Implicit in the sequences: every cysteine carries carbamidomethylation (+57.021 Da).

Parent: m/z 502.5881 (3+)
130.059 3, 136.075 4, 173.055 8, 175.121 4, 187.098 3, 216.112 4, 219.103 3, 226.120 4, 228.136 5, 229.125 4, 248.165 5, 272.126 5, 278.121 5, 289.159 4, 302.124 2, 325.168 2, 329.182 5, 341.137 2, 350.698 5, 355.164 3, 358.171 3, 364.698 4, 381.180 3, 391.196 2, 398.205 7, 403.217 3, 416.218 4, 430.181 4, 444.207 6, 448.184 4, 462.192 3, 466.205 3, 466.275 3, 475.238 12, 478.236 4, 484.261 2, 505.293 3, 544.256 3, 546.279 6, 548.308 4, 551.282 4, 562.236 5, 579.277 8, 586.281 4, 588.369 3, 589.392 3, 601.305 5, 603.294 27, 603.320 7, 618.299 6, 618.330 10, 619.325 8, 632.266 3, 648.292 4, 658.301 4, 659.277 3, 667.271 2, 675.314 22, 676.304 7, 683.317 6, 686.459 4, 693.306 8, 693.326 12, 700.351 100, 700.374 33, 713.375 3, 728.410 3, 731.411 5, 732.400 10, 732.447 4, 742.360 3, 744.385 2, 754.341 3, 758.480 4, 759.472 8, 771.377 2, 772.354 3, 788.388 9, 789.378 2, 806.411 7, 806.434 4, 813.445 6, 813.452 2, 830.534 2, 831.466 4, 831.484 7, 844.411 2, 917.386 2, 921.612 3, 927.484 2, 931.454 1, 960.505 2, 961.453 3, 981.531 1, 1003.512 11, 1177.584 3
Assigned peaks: 175.121 = y1; 289.159 = y2; 475.238 = y3; 546.279 = y4; 603.294 = y5; 700.351 = y6; 813.445 = y7; 927.484 = y8; 1177.584 = y10; 228.136 = b2; 329.182 = b3; 416.218 = b4; 579.277 = b5; 693.326 = b6; 806.411 = b7; 586.281 = y5-NH3; 683.317 = y6-NH3; 398.205 = b4-H2O; 675.314 = b6-H2O; 676.304 = b6-NH3; 788.388 = b7-H2O; 789.378 = b7-NH3; 551.282 = a5; 226.120 = int. PGA; 391.196 = int. YNL; 478.236 = int. SYNL; 136.075 = imm. Y
Rank 1: LNTSYNLPGAWNR
Chance of being right: 0.99
Modifications: none; Chemical formula: C67H100N20O20; Calculated monoisotopic mass: 1504.7423 Da; Error: +0.1 ppm; Share of listed intensity explained: 48%; Cleavages seen: 11 of 12; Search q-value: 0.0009; Precursor neutral mass: 1504.742 Da; Stretches of unproven order: L1-N2

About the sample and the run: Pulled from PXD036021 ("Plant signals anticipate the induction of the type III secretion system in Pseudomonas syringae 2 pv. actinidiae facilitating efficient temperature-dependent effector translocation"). Sample species: Pseudomonas syringae. Enzyme used for proteolysis: trypsin. These spectra were measured on TripleTOF 5600.